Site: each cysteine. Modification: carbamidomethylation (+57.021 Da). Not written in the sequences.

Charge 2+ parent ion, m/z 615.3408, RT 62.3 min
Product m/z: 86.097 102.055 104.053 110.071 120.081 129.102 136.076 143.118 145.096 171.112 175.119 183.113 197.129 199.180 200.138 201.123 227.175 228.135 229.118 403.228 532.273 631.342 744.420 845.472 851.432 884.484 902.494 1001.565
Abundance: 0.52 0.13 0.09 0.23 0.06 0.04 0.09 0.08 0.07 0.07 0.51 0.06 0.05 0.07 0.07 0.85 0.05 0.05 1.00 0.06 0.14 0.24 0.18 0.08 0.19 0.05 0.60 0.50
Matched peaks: 229.118 = b2+; 201.123 = a2+; 902.494 = y8+; 86.097 = L/I immonium; 175.119 = y1+; 1001.565 = y9+; 631.342 = y5+; 744.420 = y6+; 532.273 = y4+; 102.055 = E immonium; 845.472 = y7+; 403.228 = y3+; 884.484 = y8-H2O+
Suggested sequence: VEVGTIVQ[Deamidated]LDR 0.98
PTMs: deamidation on Q8; Chemical formula: C53H92N14O19; Intensity explained: 79%; Cleavages seen: 8 of 10; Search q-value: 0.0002; Neutral mass: 1228.667 Da; Order not fixed by the main ion series: V1-E2, L9-D10

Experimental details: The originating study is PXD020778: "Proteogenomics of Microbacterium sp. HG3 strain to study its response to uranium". Organism(s): Microbacterium sp. Recorded for this sample: strain: HG3. Proteolysis was carried out with trypsin. Tandem mass spectra were obtained on Q Exactive HF.